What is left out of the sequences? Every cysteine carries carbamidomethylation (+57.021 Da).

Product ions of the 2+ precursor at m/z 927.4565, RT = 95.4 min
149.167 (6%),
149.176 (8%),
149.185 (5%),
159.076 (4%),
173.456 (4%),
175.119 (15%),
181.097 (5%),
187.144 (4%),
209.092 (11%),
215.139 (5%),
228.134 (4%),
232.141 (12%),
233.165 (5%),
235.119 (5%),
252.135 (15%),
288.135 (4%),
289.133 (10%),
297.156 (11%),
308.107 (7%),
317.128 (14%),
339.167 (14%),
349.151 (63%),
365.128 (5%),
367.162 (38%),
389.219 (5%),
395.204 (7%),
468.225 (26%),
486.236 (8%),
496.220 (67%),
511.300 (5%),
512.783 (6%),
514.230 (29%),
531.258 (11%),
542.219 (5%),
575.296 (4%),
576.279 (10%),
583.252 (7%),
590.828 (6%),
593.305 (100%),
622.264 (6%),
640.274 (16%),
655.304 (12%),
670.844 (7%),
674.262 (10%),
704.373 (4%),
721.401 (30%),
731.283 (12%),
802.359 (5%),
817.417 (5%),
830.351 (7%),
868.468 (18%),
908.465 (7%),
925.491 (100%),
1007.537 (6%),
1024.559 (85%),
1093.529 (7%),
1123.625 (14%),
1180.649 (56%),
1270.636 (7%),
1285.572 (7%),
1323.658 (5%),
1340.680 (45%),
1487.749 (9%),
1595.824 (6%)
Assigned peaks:
- 175.119: y1+ +R
- 232.141: y2+ +G
- 395.204: y3+ +Y
- 593.305: y5+ +PT
- 721.401: y6+ +K
- 868.468: y7+ +F
- 925.491: y8+ +G
- 1024.559: y9+ +V
- 512.783: y9++
- 1123.625: y10+ +V
- 1180.649: y11+ +G
- 590.828: y11++
- 1340.680: y12+ +C
- 670.844: y12++
- 1487.749: y13+ +F
- 209.092: b2+ +[Gln->pyro-Glu]-QP
- 367.162: b4+ +AS
- 514.230: b5+ +F
- 674.262: b6+ +C
- 731.283: b7+ +G
- 830.351: b8+ +V
- 575.296: y5-H2O+
- 576.279: y5-NH3+
- 704.373: y6-NH3+
- 908.465: y8-NH3+
- 1007.537: y9-NH3+
- 1323.658: y12-NH3+
- 349.151: b4-H2O+
- 496.220: b5-H2O+
- 181.097: a2+
- 252.135: a3+
- 339.167: a4+
- 486.236: a5+
- 802.359: a8+
- 159.076: internal-AS
- 308.107: internal-FC
- 317.128: internal-CGV
- 365.128: internal-FCG
Top candidate: [Gln->pyro-Glu]-QPASFCGVVGFKPTYGR (0.99)
Chemical formula: C85H124N22O23S
Share of listed intensity explained: 81%
Bond coverage: 13 of 16
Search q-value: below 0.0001
Protein: Glutamyl-tRNA(Gln) amidotransferase subunit A (gatA, Q8R679)
Organism: Fusobacterium nucleatum
Observed mass: 1852.898 Da

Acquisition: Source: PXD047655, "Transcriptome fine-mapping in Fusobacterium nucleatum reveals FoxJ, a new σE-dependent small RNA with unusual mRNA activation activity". The sample was taken from Fusobacterium nucleatum subsp. nucleatum ATCC 23726. The sample: strain: ATCC 23726; material: cells; genome: NZ_CP028109.1. Digestion enzyme: trypsin. Note that the data were acquired on Orbitrap Fusion with HCD fragmentation.